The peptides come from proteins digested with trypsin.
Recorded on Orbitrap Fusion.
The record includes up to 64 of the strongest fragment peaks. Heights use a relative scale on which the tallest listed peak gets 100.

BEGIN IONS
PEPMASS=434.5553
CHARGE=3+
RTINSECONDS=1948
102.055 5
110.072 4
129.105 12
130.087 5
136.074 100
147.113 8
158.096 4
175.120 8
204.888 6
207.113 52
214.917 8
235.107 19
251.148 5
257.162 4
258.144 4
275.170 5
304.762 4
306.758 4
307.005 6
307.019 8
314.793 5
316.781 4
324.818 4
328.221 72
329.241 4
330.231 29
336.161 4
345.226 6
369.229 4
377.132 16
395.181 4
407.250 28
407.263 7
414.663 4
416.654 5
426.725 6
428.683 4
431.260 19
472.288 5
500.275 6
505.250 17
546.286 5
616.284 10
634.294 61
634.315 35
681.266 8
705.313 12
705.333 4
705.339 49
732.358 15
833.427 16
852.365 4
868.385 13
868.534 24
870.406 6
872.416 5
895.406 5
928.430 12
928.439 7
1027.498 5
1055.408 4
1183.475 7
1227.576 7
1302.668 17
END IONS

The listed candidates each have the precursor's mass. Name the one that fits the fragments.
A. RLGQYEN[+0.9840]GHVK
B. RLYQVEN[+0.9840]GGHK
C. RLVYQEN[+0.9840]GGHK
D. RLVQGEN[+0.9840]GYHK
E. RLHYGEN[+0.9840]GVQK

The answer is E. Series b and y, matched ions: 1 for A, 1 for B, 1 for C, 1 for D and 9 for E.

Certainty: 99%
Matched peaks: Imm-Y 136.07 | b3 407.25 | y4 431.26 | b9-H2O++ 505.25 | y7 732.36 | b8 928.43 | y1 147.11 | y8 895.41 | y5 546.29 | y2 275.17 | b9 1027.50 | Imm-E 102.06 | y1-NH3 130.09 | y2-NH3 258.14 | y2-H2O 257.16 | Imm-H 110.07